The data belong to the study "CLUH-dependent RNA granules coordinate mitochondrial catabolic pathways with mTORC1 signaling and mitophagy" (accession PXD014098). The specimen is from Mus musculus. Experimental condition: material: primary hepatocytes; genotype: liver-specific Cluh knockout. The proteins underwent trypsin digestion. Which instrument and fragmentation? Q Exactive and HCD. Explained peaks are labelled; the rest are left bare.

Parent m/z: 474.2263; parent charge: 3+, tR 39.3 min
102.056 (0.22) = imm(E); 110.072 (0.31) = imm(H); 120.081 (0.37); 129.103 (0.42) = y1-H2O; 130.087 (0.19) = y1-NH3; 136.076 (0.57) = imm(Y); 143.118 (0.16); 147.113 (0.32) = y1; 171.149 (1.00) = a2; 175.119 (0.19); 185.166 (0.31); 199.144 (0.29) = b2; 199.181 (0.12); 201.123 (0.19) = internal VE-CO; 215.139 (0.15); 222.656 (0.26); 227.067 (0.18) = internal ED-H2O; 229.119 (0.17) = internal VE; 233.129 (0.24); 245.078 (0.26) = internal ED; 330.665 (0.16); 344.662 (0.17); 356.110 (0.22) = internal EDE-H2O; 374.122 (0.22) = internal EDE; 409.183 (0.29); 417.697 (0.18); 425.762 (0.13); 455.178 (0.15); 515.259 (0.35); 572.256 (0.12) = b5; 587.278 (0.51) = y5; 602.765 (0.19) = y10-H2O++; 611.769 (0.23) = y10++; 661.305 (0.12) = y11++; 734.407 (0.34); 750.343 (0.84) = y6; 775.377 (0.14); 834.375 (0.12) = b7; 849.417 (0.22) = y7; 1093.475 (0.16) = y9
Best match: VVEDEVYSESHK, probability 0.99
Modifications: none; Theoretical neutral mass: 1419.6518 Da; Error: +3.7 ppm; Cleavages seen: 7 of 11; Protein match: RCC1-like G exchanging factor-like protein (Rcc1l, Q9CYF5); Observed mass: 1419.657 Da